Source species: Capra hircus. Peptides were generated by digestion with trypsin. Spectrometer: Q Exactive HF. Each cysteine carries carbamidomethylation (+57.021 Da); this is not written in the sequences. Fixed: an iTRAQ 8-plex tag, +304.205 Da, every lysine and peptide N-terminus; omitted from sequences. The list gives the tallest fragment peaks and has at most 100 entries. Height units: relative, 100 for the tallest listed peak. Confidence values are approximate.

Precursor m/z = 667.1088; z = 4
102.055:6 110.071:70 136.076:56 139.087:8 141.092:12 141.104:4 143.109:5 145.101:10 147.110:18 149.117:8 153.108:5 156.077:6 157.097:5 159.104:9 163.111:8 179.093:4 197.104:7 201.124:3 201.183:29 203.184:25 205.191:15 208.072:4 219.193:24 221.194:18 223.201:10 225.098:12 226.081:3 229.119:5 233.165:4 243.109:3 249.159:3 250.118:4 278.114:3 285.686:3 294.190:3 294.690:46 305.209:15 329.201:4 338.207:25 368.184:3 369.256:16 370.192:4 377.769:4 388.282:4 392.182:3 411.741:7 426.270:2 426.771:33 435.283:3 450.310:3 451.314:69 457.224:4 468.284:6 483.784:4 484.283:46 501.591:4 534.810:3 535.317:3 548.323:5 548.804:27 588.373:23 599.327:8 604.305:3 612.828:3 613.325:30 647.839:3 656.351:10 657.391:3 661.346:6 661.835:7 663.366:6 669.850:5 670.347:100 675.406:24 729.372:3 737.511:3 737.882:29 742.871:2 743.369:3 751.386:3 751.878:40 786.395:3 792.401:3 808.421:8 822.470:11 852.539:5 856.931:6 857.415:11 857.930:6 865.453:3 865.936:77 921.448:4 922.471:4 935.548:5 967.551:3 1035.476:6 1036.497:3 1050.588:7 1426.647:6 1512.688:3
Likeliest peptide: KDDEENYLDLFSHK
How sure: 99%
Elemental formula: C98[13C]21H185N28[15N]3O37 | Theoretical neutral mass: 2664.4163 Da | Error: -3.8 ppm | Share of listed intensity explained: 67% | Cleavages seen: 13 of 13 | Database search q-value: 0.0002 | Precursor neutral mass: 2664.406 Da
Peaks accounted for:
  451.314 y1 +K
  588.373 y2 +H
  294.690 y2^2
  675.406 y3 +S
  338.207 y3^2
  822.470 y4 +F
  411.741 y4^2
  935.548 y5 +L
  468.284 y5^2
  1050.588 y6 +D
  737.511 b1 +K
  369.256 b1^2
  852.539 b2 +D
  426.771 b2^2
  967.551 b3 +D
  484.283 b3^2
  548.804 b4^2 +E
  613.325 b5^2 +E
  670.347 b6^2 +N
  751.878 b7^2 +Y
  808.421 b8^2 +L
  865.936 b9^2 +D
  922.471 b10^2 +L
  657.391 y3-H2O
  329.201 y3-H2O^2
  661.346 b6-H2O^2
  661.835 b6-NH3^2
  742.871 b7-H2O^2
  743.369 b7-NH3^2
  856.931 b9-H2O^2
  857.415 b9-NH3^2
  197.104 int. SH-CO
  225.098 int. SH
  250.118 int. NY-CO
  278.114 int. NY
  392.182 int. YLD
  102.055 imm(E)
  110.071 imm(H)
  136.076 imm(Y)
  305.209 whole tag